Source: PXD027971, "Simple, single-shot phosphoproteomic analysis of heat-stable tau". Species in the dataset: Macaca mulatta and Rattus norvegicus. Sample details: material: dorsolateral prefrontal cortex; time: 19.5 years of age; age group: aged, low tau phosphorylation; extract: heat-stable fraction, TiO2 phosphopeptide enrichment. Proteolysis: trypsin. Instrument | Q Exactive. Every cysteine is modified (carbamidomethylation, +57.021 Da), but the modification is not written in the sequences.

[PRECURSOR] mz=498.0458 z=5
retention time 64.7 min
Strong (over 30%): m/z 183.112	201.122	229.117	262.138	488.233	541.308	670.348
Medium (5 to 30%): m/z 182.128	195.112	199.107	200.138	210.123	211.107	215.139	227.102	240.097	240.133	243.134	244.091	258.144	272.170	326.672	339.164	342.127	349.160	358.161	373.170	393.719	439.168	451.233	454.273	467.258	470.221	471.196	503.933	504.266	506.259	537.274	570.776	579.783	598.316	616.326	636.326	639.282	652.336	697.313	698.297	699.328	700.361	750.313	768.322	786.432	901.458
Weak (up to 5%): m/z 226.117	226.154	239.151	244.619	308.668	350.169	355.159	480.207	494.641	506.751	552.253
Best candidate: QVEKN[+0.9840]DEDQKIEQDGIKPEDK
Chance of being right: 40%
Other candidates: QVEKNDEDQKIEQDGIKPEDK via the M+1 peak (35%); Q[+0.9840]VEKNDEDQKIEQDGIKPEDK (20%)
Precursor neutral mass: 2485.193 Da
Assigned peaks (top candidate): a2 = 200.14 | b2-H2O = 210.12 | b2-NH3 = 211.11 | y4++ = 244.62 | y2 = 262.14 | y5++ = 308.67 | b3-H2O = 339.16 | int(PED) = 342.13 | b6-H2O++ = 349.16 | b6++ = 358.16 | y3-H2O = 373.17 | y7++ = 393.72 | y8++ = 451.23 | y4-H2O = 470.22 | b8-H2O++ = 471.20 | y4 = 488.23 | parent-NH3^5 = 494.64 | y9-H2O++ = 506.26 | y9-NH3++ = 506.75 | y10-H2O++ = 570.78 | y10++ = 579.78 | y5-H2O = 598.32 | y5 = 616.33 | y11++ = 636.33 | b6-H2O = 697.31 | b6-NH3 = 698.30 | y12++ = 700.36 | y7 = 786.43 | y8 = 901.46